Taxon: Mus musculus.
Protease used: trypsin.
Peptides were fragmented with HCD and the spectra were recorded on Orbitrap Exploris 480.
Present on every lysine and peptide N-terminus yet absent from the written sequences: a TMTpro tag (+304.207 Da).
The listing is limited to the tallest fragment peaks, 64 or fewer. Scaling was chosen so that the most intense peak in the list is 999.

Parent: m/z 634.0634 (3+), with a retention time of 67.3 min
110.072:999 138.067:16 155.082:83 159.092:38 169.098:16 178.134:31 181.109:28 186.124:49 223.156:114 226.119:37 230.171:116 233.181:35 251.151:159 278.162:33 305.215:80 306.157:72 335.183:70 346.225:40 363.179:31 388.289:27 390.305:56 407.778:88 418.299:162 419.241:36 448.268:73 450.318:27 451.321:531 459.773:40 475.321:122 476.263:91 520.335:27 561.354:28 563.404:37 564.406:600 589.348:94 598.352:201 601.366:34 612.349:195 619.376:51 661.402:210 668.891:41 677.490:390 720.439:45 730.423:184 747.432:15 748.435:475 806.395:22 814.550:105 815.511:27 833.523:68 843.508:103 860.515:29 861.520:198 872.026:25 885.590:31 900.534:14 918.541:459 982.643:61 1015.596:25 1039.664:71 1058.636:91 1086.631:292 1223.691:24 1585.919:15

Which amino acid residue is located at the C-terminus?
K, that is, lysine.

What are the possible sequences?
LGWSIGPAHLIK
Probability: 99%

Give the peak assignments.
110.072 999 imm. H
138.067 16 unassigned
155.082 83 int(GP)
159.092 38 imm. W
169.098 16 int(PA)
178.134 31 unassigned
181.109 28 unassigned
186.124 49 unassigned
223.156 114 int(HL-CO)
226.119 37 int(GPA)
230.171 116 unassigned
233.181 35 unassigned
251.151 159 int(HL)
278.162 33 unassigned
305.215 80 cleaved tag
306.157 72 int(PAH)
335.183 70 unassigned
346.225 40 unassigned
363.179 31 int(GPAH)
388.289 27 unassigned
390.305 56 a1
407.778 88 y4(2+)
418.299 162 b1
419.241 36 int(PAHL)
448.268 73 unassigned
450.318 27 unassigned
451.321 531 y1
459.773 40 unassigned
475.321 122 b2
476.263 91 unassigned
520.335 27 y7(2+)
561.354 28 unassigned
563.404 37 unassigned
564.406 600 y2
589.348 94 unassigned
598.352 201 unassigned
601.366 34 unassigned
612.349 195 b9(2+)
619.376 51 unassigned
661.402 210 b3
668.891 41 b10(2+)
677.490 390 y3
720.439 45 a4
730.423 184 b4-H2O
747.432 15 unassigned
748.435 475 b4
806.395 22 unassigned
814.550 105 y4
815.511 27 unassigned
833.523 68 a5
843.508 103 b5-H2O
860.515 29 unassigned
861.520 198 b5
872.026 25 unassigned
885.590 31 y5
900.534 14 b6-H2O
918.541 459 b6
982.643 61 y6
1015.596 25 b7
1039.664 71 y7
1058.636 91 a8
1086.631 292 b8
1223.691 24 b9
1585.919 15 unassigned